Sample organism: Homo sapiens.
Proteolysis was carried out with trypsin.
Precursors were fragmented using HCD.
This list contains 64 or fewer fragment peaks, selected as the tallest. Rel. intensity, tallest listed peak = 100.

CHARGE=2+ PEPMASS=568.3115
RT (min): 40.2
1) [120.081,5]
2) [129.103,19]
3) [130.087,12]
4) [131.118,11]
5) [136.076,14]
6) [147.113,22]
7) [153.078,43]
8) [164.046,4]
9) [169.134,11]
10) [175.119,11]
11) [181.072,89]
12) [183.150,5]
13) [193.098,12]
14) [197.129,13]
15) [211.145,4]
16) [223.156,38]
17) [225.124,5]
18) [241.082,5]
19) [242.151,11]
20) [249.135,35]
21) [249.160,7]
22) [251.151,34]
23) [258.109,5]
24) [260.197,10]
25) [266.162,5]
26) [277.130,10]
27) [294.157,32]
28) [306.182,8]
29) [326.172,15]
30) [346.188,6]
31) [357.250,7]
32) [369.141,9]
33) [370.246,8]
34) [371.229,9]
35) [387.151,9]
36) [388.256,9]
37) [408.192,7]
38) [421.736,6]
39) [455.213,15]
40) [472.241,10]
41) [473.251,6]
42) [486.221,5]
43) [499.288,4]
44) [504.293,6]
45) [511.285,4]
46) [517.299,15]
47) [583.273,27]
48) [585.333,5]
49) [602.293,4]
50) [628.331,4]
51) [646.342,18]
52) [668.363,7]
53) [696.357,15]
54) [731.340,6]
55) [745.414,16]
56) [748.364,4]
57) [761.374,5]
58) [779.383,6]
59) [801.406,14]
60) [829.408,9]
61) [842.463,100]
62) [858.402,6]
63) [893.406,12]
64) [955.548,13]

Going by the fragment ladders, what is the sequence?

The neutral mass calculated from the precursor m/z 568.3115 and charge 2+ is 1134.608 Da.

y ions in order from the C-terminus, measured from water plus a proton (19.018):
y1 147.113: +128.095 = K
y2 260.197: +113.084 = L/I
y3 388.256: +128.059 = Q
y4 517.299: +129.043 = E
y5 646.342: +129.043 = E
y6 745.414: +99.072 = V
y7 842.463: +97.049 = P
y8 955.548: +113.085 = L/I
Going from the last y ion to the whole peptide (MH+): 180.07 = H with the terminal +43.01

b series read N-terminus first; origin at a proton (1.007):
b1 181.072: +180.065 = H with the terminal +43.01
b2 294.157: +113.085 = L/I
b 748.364: +454.207 = a gap (residues unknown)
Last b -> MH+ - H2O (whole peptide): 369.24 = a gap (residues unknown)

The matched peptide reads [Carbamyl]-HLPVEEQLK and has a calculated mass of 1134.603 Da. These steps cannot tell L from I.

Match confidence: 0.99
Ion assignments: 147.113 y1, 260.197 y2, 388.256 y3, 517.299 y4, 646.342 y5, 745.414 y6, 842.463 y7, 421.736 y7²⁺, 955.548 y8, 181.072 b1, 294.157 b2, 748.364 b6, 129.103 y1-H2O, 130.087 y1-NH3, 370.246 y3-H2O, 371.229 y3-NH3, 499.288 y4-H2O, 628.331 y5-H2O, 153.078 a1, 266.162 a2, 169.134 int PV-CO, 183.150 int LP-CO, 197.129 int PV, 211.145 int LP, 242.151 int QL, 258.109 int EQ, 326.172 int PVE, 369.141 int EEQ-H2O, 387.151 int EEQ, 455.213 int PVEE, 486.221 int VEEQ, 583.273 int PVEEQ, 696.357 int PVEEQL